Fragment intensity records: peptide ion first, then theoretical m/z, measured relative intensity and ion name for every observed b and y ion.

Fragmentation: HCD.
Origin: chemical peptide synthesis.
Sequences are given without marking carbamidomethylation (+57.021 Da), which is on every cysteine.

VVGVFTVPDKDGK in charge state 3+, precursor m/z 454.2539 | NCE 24
147.113 1 y1
199.144 27 b2
204.134 15 y2
256.166 8 b3
319.161 2 y3
330.172 10 y6++
355.234 2 b4
379.706 2 y7++
430.230 3 y8++
447.256 5 y4
502.302 1 b5
503.764 31 y9++
553.298 5 y10++
562.283 2 y5
581.809 100 y11++
603.350 3 b6
631.343 28 y12++
659.336 76 y6
758.404 12 y7
859.452 14 y8
1006.520 9 y9

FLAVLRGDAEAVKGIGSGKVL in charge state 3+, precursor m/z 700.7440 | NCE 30
132.102 21 y1
231.170 59 y2
261.160 66 b2
332.197 21 b3
359.265 5 y3
416.287 5 y4
429.774 23 y9++
431.265 7 b4
436.753 4 b8++
479.308 4 y10++
503.319 5 y5
514.827 9 y11++
536.793 16 b10++
560.340 21 y6
572.311 14 b11++
614.867 5 y13++
621.846 4 b12++
673.424 7 y7
700.450 16 b6
700.891 30 y15++
714.404 34 b14++
730.446 45 y8
770.946 25 b15++
799.457 9 b16++
835.483 5 y17++
842.973 4 b17++
858.541 21 y9
871.483 14 b18++
872.499 27 b8
885.018 5 y18++
920.536 36 y19++
935.531 100 b19++
943.536 7 b9
977.078 7 y20++
985.065 5 b20++
1072.579 25 b10
1143.616 41 b11
1242.684 70 b12
1370.779 7 b13

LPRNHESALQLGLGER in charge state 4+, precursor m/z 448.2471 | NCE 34
175.119 20 y1
237.637 2 y4++
304.162 3 y2
309.677 4 b5++
361.183 62 y3
374.198 14 b6++
417.714 37 b7++
453.233 100 b8++
474.267 30 y4
496.276 9 b14+++
509.775 45 b9++
531.289 77 y5
573.804 29 b10++
618.347 6 b5
630.346 1 b11++
644.373 20 y6
658.857 2 b12++
747.390 4 b6
834.422 2 b7
905.459 9 b8
1018.543 7 b9

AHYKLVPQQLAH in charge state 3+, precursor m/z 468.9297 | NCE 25
156.077 16 y1
209.103 17 b2
227.114 3 y2
340.198 3 y3
347.188 48 y6++
356.711 13 b6++
372.167 3 b3
396.722 2 y7++
405.237 4 b7++
468.257 7 y4
469.266 100 b8++
500.262 3 b4
517.311 3 y9++
533.296 4 b9++
589.838 4 b10++
596.315 4 y5
598.843 17 y10++
613.346 8 b5
625.356 4 b11++
667.372 2 y11++
693.368 35 y6
712.414 19 b6
792.436 2 y7
905.520 3 y8

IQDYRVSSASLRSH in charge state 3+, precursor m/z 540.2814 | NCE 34
156.077 24 y1
242.150 8 b2
243.109 4 y2
300.167 2 y5++
335.685 2 y6++
338.674 1 b5++
357.177 2 b3
379.201 1 y7++
399.210 2 y3
512.294 2 y4
550.302 3 y10++
599.326 9 y5
631.834 78 y11++
670.363 6 y6
676.341 11 b5
689.347 93 y12++
753.376 100 y13++
757.395 6 y7
844.427 6 y8
943.496 3 y9

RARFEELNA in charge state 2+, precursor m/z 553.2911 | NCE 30
204.098 34 y2
317.182 8 y3
330.682 51 b5++
384.247 11 b3
395.204 89 b6++
451.746 44 b7++
508.767 100 b8++
878.437 6 y7
949.474 11 y8

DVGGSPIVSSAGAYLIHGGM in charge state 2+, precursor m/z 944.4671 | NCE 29
150.058 1 y1
215.103 20 b2
272.124 7 b3
329.146 20 b4
401.160 70 y4
416.178 52 b5
513.230 10 b6
514.244 25 y5
626.314 28 b7
627.328 24 y6
631.814 2 y13++
725.383 28 b8
736.882 93 y15++
780.398 6 y16++
790.392 20 y7
812.415 7 b9
837.419 4 y18++
861.429 10 y8
899.447 1 b10
918.450 45 y9
970.484 2 b11
989.487 23 y10
1076.519 35 y11
1098.543 2 b13
1163.551 100 y12
1262.620 53 y13
1375.704 5 y14
1472.757 17 y15

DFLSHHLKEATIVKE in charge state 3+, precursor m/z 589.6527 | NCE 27
148.060 48 y1
263.103 59 b2
276.155 56 y2
375.224 11 y3
376.187 11 b3
459.269 15 y8++
489.761 22 b8++
515.811 7 y9++
554.283 15 b9++
600.278 7 b5
640.325 22 b11++
652.870 26 y11++
660.393 7 y6
696.386 81 y12++
696.867 89 b12++
746.401 63 b13++
752.928 100 y13++
789.435 15 y7
810.449 11 b14++
850.421 11 b7

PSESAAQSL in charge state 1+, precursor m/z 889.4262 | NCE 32
132.102 9 y1
185.092 44 b2
219.134 5 y2
314.135 96 b3
347.193 18 y3
401.167 86 b4
418.230 4 y4
472.204 88 b5
543.241 100 b6
576.299 6 y6
671.299 72 b7
705.341 2 y7
758.332 30 b8

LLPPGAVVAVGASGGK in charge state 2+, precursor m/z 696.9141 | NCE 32
227.175 2 b2
261.156 1 y3
348.188 1 y4
476.246 2 y6
535.304 9 y13++
575.315 2 y7
583.830 100 y14++
646.352 3 y8
745.420 3 y9
844.489 1 y10
972.547 3 y12
1069.600 5 y13
1166.653 3 y14

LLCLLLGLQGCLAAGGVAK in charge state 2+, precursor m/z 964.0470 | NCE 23
218.150 7 y2
374.240 6 y4
387.206 13 b3
431.261 22 y5
500.290 26 b4
502.298 12 y6
613.374 53 b5
726.458 43 b6
783.480 27 b7
850.963 13 y17++
896.564 33 b8
903.472 56 y10
1024.622 27 b9
1031.530 49 y11
1144.614 31 y12
1201.636 100 y13
1314.720 42 y14
1427.804 8 y15

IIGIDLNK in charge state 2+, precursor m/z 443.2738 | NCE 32
147.113 17 y1
227.175 17 b2
261.156 34 y2
284.197 5 b3
374.240 18 y3
386.732 3 y7++
489.267 17 y4
602.351 7 y5
659.372 100 y6
772.456 27 y7